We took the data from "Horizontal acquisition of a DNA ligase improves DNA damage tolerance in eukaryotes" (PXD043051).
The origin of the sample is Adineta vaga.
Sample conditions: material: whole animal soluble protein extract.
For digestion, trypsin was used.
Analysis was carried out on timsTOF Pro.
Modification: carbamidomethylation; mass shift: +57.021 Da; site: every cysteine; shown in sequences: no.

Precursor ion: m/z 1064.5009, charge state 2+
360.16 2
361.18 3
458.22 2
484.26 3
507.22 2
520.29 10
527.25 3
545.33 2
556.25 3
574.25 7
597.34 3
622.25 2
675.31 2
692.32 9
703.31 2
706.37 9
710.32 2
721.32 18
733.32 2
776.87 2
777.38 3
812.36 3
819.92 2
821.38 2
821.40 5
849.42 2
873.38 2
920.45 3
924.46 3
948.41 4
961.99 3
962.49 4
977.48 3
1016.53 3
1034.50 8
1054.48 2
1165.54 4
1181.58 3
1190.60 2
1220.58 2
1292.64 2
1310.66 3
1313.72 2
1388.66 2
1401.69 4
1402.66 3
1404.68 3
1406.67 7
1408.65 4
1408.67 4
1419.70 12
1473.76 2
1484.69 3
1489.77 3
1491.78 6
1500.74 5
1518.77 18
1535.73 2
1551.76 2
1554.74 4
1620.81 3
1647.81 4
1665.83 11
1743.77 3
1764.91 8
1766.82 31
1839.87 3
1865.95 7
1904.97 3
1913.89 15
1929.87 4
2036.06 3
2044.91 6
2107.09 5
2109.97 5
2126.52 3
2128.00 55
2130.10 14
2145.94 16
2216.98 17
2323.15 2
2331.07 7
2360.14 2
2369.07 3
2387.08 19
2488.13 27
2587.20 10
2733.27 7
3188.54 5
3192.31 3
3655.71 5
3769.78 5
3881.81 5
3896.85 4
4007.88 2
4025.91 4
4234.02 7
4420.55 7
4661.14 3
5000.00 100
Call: VDFPDFPEFGGVDWPTFR (confident)
Theoretical neutral mass: 2126.9738 Da
Error: +6.3 ppm
Explained intensity: 25%
Backbone bonds with an ion: 10 of 17
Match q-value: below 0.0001
Ion assignments: y4 = 520.29, b5-18 = 556.25, b5 = 574.25, b6-18 = 703.31, y5 = 706.37, b6 = 721.32, y6 = 821.40, y8 = 977.48, y9 = 1034.50, y10 = 1181.58, y13 = 1554.74, y15 = 1766.82, y16 = 1913.89, parent = 2128.00